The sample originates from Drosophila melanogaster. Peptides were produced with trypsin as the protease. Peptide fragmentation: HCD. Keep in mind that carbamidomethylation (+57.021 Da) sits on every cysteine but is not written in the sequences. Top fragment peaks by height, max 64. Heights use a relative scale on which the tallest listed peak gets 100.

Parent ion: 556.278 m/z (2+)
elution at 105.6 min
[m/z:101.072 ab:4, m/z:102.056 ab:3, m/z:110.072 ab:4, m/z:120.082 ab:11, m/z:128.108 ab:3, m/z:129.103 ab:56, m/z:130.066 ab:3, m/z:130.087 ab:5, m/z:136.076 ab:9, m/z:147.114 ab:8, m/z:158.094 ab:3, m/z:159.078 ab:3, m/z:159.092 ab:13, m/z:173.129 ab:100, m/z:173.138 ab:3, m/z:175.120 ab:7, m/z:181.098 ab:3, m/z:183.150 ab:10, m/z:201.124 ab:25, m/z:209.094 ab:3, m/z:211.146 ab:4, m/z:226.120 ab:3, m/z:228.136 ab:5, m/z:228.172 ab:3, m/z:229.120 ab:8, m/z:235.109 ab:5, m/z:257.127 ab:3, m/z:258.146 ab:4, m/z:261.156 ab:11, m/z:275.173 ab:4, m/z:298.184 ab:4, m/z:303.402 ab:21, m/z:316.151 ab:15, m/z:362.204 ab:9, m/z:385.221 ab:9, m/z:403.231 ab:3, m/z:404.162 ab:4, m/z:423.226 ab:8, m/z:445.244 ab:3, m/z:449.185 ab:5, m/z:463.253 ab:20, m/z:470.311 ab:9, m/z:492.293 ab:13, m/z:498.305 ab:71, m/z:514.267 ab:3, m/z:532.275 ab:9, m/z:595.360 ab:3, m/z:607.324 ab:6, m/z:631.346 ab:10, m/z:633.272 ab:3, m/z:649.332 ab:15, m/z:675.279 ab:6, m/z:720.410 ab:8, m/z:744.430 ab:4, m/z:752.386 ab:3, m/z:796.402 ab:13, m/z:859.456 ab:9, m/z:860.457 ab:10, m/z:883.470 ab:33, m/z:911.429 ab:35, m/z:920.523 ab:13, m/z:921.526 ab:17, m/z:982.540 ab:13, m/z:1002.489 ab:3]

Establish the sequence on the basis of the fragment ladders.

Precursor at m/z 556.278 and 2+, hence neutral mass 1110.541 Da.

y series (read from the C-terminus; start 19.018, water plus a proton):
y1 147.114: +128.096 = K
y2 261.156: +114.042 = N
y3 362.204: +101.048 = T
y4 463.253: +101.049 = T
y5 649.332: +186.079 = W
y6 796.402: +147.070 = F
y7 911.429: +115.027 = D
Remainder from the last y ion to MH+: 200.12 = a gap, perhaps L/I + S, or T + V

Here is the b series, read from the N-terminus and starting from a proton (1.007):
b2 201.124: +200.117 = a gap, perhaps L/I + S, or T + V
b3 316.151: +115.027 = D

That gives [gap 200.117]DFWTTNK; these steps do not settle the rest.

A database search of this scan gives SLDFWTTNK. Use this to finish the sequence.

200.117 Da is SL, whose residues add up to 200.116.
Whole peptide: calculated 1110.535 Da, measured 1110.541.

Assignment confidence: 99%
Assigned peaks: a2 173.129 | y1-H2O 129.103 | y7 911.429 | b2 201.124 | y4 463.253 | y5 649.332 | b3 316.151 | imm W 159.092 | y6 796.402 | imm F 120.082 | y2 261.156 | y3 362.204 | y1 147.114 | internal DFW 449.185 | y1-NH3 130.087 | y4-H2O 445.244